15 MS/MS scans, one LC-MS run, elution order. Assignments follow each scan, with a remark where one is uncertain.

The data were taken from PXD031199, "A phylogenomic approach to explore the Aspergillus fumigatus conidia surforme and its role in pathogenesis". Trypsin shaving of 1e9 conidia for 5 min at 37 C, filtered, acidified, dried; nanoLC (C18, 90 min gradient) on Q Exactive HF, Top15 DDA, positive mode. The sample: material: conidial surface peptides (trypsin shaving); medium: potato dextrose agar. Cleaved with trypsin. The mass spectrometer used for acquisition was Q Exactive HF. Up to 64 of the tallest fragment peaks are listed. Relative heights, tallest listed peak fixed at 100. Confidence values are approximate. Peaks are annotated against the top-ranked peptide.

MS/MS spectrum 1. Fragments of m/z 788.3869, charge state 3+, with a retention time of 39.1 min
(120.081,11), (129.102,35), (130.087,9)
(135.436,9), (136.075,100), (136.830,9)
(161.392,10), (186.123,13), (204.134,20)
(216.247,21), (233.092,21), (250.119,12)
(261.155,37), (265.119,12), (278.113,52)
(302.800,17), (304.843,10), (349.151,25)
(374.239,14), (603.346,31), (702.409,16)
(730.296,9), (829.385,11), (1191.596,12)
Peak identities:
- 204.134: y2
- 261.155: y3
- 374.239: y4
- 603.346: y7
- 702.409: y8
- 278.113: b2
- 349.151: b3
- 129.102: y1-H2O
- 130.087: y1-NH3
- 186.123: y2-H2O
- 250.119: a2
- 136.075: Y immonium
Candidates: {"YNAAGGSHVDSIGHGTHVAGTIGGK": "fairly high"}

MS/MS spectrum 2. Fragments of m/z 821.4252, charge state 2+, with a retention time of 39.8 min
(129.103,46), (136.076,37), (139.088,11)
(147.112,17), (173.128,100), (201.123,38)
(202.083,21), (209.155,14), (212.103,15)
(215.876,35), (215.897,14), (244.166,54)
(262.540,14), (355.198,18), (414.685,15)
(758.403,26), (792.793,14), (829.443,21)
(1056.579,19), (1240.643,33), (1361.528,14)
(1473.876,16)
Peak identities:
- 147.112: y1
- 244.166: y2
- 758.403: y8
- 829.443: y9
- 1056.579: y12
- 1240.643: y14
- 201.123: b2
- 129.103: y1-H2O
- 355.198: y3-H2O
- 173.128: a2
- 202.083: int. SN
- 212.103: int. NP
Candidates: {"TVSNPSGGLASGGLAEPK": "fairly high"}

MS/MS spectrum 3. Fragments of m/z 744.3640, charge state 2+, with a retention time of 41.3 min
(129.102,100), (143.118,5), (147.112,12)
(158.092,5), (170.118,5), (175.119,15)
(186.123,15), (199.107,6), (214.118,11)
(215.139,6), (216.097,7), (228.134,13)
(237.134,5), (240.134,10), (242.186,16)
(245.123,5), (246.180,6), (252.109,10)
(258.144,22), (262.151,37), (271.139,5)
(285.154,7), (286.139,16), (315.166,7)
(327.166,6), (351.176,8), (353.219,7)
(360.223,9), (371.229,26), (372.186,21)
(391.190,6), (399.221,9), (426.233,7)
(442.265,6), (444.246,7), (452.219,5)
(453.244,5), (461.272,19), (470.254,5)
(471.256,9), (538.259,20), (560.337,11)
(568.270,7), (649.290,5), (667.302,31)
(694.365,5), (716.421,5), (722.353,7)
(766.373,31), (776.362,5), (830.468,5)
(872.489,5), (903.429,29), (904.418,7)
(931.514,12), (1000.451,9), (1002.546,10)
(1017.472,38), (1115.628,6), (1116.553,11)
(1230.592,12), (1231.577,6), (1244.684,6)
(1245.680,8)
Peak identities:
- 175.119: y1
- 262.151: y2
- 391.190: y3
- 538.259: y4
- 667.302: y5
- 766.373: y6
- 903.429: y7
- 452.219: y7^2
- 1017.472: y8
- 1116.553: y9
- 1230.592: y10
- 258.144: b3
- 372.186: b4
- 471.256: b5
- 722.353: b7
- 158.092: y1-NH3
- 245.123: y2-NH3
- 649.290: y5-H2O
- 1000.451: y8-NH3
- 240.134: b3-H2O
- 453.244: b5-H2O
- 568.270: b6-NH3
- 694.365: a7
- 186.123: int. NV-CO
- 214.118: int. NV
- 228.134: int. IN
- 237.134: int. HV
- 252.109: int. NH
- 285.154: int. GIN
- 351.176: int. VNH
Candidates: {"SGINVNHVEFESR": "high"}

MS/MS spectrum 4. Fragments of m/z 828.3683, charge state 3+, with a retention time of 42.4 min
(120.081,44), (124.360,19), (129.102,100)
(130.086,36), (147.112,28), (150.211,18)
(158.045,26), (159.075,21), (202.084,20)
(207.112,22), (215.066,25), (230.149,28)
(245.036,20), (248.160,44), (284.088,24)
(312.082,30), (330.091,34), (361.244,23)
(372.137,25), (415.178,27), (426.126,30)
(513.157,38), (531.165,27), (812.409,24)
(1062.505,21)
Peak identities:
- 147.112: y1
- 248.160: y2
- 361.244: y3
- 158.045: b1
- 215.066: b2
- 330.091: b3
- 531.165: b5
- 129.102: y1-H2O
- 130.086: y1-NH3
- 230.149: y2-H2O
- 312.082: b3-H2O
- 426.126: b4-H2O
- 513.157: b5-H2O
- 159.075: int. AS
- 202.084: int. NS
- 120.081: F immonium
Candidates: {"[+27.9949]-EGDNSEASFGGVDKNHYTGELTK": "low"}

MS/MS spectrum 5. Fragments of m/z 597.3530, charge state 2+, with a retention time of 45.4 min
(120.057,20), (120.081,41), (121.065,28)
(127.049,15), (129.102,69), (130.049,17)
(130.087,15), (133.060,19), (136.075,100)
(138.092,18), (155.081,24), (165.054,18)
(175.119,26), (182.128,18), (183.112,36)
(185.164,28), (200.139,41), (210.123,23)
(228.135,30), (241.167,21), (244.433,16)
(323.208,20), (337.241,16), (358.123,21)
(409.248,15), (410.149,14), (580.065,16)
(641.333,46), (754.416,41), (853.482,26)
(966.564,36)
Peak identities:
- 175.119: y1
- 641.333: y7
- 754.416: y8
- 853.482: y9
- 966.564: y10
- 228.135: b2
- 210.123: b2-H2O
- 323.208: b3-H2O
- 200.139: a2
Candidates: {"QVIVLGPTGGPR": "fairly high"}

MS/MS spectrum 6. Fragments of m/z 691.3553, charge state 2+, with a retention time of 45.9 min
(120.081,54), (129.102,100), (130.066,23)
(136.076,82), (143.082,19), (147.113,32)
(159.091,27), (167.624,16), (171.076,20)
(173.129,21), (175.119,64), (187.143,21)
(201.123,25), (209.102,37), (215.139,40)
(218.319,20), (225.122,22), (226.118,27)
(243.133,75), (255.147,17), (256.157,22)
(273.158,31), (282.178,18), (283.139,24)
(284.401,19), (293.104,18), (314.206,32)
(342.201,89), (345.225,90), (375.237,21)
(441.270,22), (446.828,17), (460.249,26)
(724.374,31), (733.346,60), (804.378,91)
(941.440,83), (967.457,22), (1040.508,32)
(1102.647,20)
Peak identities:
- 175.119: y1
- 345.225: y3
- 460.249: y4
- 733.346: y7
- 804.378: y8
- 941.440: y9
- 1040.508: y10
- 243.133: b2
- 342.201: b3
- 441.270: b4
- 225.122: b2-H2O
- 215.139: a2
- 314.206: a3
- 209.102: int. HA
Candidates: {"[+27.9949]-TLVVHAGTDDLGR": "fairly high"}

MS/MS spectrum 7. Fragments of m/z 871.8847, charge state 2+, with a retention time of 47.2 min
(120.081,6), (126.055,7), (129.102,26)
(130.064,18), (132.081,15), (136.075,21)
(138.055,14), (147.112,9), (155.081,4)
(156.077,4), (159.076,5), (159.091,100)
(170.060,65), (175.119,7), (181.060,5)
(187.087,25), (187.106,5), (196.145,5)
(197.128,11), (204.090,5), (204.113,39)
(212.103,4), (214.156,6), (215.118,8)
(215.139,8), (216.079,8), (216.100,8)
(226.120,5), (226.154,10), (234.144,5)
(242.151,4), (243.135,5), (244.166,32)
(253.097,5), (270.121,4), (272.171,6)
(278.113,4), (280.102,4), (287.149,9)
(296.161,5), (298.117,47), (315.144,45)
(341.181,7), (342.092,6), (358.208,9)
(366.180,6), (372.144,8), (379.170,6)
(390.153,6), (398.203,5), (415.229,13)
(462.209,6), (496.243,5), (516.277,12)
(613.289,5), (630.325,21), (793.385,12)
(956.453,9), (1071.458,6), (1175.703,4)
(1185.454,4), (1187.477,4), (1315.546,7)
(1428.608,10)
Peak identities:
- 147.112: y1
- 244.166: y2
- 358.208: y3
- 415.229: y4
- 516.277: y5
- 630.325: y6
- 793.385: y7
- 956.453: y8
- 1071.458: y9
- 1315.546: y11
- 1428.608: y12
- 315.144: b2
- 129.102: y1-H2O
- 226.154: y2-H2O
- 341.181: y3-NH3
- 398.203: y4-NH3
- 613.289: y6-NH3
- 298.117: b2-NH3
- 287.149: a2
- 159.076: int. TG
- 212.103: int. NP
- 214.156: int. QI-CO
- 215.139: int. IE-CO
- 242.151: int. QI
- 243.135: int. IE
- 278.113: int. YN
- 136.075: Y immonium
- 159.091: W immonium
Candidates: {"WQIEDDYYNTGNPK": "high"}

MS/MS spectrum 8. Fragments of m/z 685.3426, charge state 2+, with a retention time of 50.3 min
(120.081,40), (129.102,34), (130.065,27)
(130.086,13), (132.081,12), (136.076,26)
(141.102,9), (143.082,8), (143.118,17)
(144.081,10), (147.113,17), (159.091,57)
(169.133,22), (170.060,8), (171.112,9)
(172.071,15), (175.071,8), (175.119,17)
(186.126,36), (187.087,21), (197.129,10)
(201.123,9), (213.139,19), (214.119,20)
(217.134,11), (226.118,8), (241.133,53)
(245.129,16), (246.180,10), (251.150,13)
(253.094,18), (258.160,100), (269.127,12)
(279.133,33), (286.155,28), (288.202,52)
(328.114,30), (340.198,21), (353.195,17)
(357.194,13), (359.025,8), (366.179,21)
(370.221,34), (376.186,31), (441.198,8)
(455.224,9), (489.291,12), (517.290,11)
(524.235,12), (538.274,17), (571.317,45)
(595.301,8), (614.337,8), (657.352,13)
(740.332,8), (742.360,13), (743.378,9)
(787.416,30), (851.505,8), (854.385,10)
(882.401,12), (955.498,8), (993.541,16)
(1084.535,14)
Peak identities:
- 340.198: y3
- 455.224: y4
- 742.360: y7
- 1084.535: y11
- 286.155: b2
- 357.194: b3
- 258.160: a2
- 214.119: int. AAA
- 366.179: int. IDH
- 159.091: W immonium
Candidates: {"WVAAAESSIDHLA": "medium"}

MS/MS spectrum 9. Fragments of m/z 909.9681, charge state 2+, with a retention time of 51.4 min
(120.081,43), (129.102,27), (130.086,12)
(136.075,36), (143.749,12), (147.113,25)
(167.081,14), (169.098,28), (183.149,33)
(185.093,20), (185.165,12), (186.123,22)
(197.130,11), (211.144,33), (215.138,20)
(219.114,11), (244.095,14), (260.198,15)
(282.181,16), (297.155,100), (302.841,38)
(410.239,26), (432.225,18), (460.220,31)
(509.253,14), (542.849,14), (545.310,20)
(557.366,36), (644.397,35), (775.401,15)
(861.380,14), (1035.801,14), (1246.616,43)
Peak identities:
- 147.113: y1
- 260.198: y2
- 557.366: y5
- 644.397: y6
- 211.144: b2
- 282.181: b3
- 410.239: b4
- 129.102: y1-H2O
- 130.086: y1-NH3
- 183.149: a2
- 167.081: int. SP-H2O
- 169.098: int. PA
- 185.093: int. SP
- 297.155: int. PAQ
- 460.220: int. PAQY
- 120.081: F immonium
- 136.075: Y immonium
Candidates: {"IPAQYPDNFESPSLIK": "high"}

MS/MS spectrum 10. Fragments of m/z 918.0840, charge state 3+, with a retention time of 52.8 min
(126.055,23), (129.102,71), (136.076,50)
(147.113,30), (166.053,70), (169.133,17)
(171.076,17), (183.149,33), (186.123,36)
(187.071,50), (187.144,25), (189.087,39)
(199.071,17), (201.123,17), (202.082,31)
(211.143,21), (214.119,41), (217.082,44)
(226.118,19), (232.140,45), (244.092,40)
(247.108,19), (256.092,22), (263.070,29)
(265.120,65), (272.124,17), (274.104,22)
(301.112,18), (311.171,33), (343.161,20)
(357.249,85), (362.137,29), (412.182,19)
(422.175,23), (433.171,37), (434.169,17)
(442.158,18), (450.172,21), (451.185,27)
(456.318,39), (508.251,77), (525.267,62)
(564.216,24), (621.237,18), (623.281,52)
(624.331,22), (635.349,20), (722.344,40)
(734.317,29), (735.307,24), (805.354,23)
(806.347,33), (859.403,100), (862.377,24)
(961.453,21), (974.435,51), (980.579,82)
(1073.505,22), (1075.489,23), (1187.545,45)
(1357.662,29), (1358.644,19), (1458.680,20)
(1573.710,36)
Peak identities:
- 232.140: y2
- 508.251: y4
- 623.281: y5
- 722.344: y6
- 859.403: y7
- 974.435: y8
- 1073.505: y9
- 1187.545: y10
- 1357.662: y12
- 1458.680: y13
- 1573.710: y14
- 217.082: b2
- 274.104: b3
- 199.071: b2-H2O
- 256.092: b3-H2O
- 442.158: b5-H2O
- 189.087: a2
- 244.092: int. EGG
- 272.124: int. GVD
- 301.112: int. GGEG
- 343.161: int. GEGV
- 451.185: int. DAYT
- 136.076: Y immonium
Candidates: {"SEGGEGVDAYTIDTGINVDHVDFEGR": "high"}

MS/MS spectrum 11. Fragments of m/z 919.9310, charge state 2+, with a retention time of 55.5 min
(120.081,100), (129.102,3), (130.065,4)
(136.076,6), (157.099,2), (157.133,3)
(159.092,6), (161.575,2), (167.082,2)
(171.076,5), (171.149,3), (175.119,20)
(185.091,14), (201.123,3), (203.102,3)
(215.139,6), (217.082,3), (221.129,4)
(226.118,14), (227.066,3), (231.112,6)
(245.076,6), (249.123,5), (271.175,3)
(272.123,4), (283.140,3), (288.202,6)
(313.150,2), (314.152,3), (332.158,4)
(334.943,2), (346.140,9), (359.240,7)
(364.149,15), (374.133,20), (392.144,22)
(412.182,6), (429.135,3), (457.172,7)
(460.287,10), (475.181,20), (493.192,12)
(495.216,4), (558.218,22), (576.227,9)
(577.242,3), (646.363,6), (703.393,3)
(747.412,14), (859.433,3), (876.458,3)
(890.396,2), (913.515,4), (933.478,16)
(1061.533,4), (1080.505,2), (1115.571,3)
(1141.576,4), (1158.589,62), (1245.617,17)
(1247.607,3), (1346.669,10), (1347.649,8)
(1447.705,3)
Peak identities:
- 175.119: y1
- 288.202: y2
- 359.240: y3
- 460.287: y4
- 646.363: y5
- 747.412: y6
- 876.458: y7
- 933.478: y8
- 1061.533: y9
- 1158.589: y10
- 1245.617: y11
- 1346.669: y12
- 1447.705: y13
- 245.076: b2
- 392.144: b3
- 493.192: b4
- 271.175: y2-NH3
- 859.433: y7-NH3
- 227.066: b2-H2O
- 374.133: b3-H2O
- 475.181: b4-H2O
- 576.227: b5-H2O
- 217.082: a2
- 364.149: a3
- 167.082: int. SP-H2O
- 185.091: int. SP
- 203.102: int. TT
- 221.129: int. TF-CO
- 226.118: int. PQ
- 231.112: int. TF-H2O
- 249.123: int. TF
- 283.140: int. PQG
- 313.150: int. SPQ
- 412.182: int. PQGE
- 120.081: F immonium
- 159.092: W immonium
Candidates: {"[+27.9949]-DTFTTSPQGETWTAIR": "medium", "DT[+27.9949]FTTSPQGETWTAIR": "very low"}

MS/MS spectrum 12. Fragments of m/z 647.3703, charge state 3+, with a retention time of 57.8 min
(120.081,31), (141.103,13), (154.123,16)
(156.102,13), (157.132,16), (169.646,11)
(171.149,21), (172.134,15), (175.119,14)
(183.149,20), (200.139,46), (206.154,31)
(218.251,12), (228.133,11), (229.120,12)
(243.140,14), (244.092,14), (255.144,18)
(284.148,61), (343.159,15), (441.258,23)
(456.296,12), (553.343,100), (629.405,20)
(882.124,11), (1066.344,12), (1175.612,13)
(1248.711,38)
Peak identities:
- 175.119: y1
- 456.296: y4
- 553.343: y5
- 1248.711: y12
- 228.133: b2
- 343.159: b3
- 1175.612: b11
- 255.144: y2-NH3
- 200.139: a2
Candidates: {"NIDIVHPISGELVPLAPR": "fairly high"}

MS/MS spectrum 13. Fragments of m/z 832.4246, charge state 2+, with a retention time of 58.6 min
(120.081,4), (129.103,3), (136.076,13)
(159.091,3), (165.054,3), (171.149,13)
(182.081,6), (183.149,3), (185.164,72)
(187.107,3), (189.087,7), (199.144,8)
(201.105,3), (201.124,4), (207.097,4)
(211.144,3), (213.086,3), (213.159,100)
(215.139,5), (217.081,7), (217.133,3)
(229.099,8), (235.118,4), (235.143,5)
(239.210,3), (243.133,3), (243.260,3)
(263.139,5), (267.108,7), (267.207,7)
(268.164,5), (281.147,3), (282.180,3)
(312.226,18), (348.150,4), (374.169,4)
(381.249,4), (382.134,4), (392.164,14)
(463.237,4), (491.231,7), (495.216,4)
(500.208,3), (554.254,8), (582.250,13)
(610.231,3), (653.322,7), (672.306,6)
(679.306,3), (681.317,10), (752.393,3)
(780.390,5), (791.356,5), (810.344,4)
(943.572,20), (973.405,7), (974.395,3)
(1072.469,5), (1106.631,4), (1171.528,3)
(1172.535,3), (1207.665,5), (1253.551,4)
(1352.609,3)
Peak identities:
- 182.081: y1
- 281.147: y2
- 672.306: y5
- 1253.551: y10
- 1352.609: y11
- 213.159: b2
- 312.226: b3
- 263.139: y2-H2O
- 185.164: a2
- 171.149: int. VV-CO
- 187.107: int. VS
- 199.144: int. VV
- 201.105: int. PM-CO
- 201.124: int. SI
- 229.099: int. PM
- 235.118: int. HP
- 267.108: int. EH
- 382.134: int. DEH
- 392.164: int. PMY
- 491.231: int. PMYV
- 495.216: int. IDEH
- 136.076: Y immonium
Candidates: {"VLVVSIDEHPMYVY": "medium"}

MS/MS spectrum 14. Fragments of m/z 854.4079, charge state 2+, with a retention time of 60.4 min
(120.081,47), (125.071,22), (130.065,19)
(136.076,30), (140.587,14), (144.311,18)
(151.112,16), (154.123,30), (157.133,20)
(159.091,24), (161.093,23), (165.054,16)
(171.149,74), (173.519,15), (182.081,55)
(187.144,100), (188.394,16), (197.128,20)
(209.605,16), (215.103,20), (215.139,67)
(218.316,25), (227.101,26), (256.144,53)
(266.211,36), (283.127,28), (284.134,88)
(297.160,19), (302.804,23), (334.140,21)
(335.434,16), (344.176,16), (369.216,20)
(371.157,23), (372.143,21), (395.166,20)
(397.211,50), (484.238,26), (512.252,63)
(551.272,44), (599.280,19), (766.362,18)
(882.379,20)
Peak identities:
- 182.081: y1
- 283.127: y2
- 766.362: y7
- 215.139: b2
- 344.176: b3
- 197.128: b2-H2O
- 187.144: a2
- 371.157: int. SPGE
- 397.211: int. PGEI
- 484.238: int. PGEIS
- 512.252: int. PWID
- 599.280: int. PWIDS
- 136.076: Y immonium
- 159.091: W immonium
Candidates: {"TLEPWIDSPGEISTY": "medium"}

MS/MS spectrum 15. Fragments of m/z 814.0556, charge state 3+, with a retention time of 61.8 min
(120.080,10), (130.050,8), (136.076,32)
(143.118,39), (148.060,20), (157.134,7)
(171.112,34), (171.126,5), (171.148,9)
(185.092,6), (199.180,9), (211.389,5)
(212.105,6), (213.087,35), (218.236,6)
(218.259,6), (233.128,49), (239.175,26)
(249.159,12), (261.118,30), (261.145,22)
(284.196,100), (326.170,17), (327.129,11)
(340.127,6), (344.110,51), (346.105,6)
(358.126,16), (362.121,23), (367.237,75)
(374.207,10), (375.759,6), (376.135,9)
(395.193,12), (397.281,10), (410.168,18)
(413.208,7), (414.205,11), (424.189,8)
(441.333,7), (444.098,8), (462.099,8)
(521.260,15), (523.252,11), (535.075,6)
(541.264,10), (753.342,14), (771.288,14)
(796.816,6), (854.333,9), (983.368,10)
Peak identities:
- 148.060: y1
- 261.145: y2
- 521.260: y4
- 171.112: b2
- 284.196: b3
- 397.281: b4
- 130.050: y1-H2O
- 143.118: a2
- 326.170: int. IPD
- 327.129: int. DPN
- 374.207: int. PYL
- 541.264: int. PDLSQ
- 136.076: Y immonium
Candidates: {"GLLIPDLSQPDPNDNSNEPYLE": "fairly high"}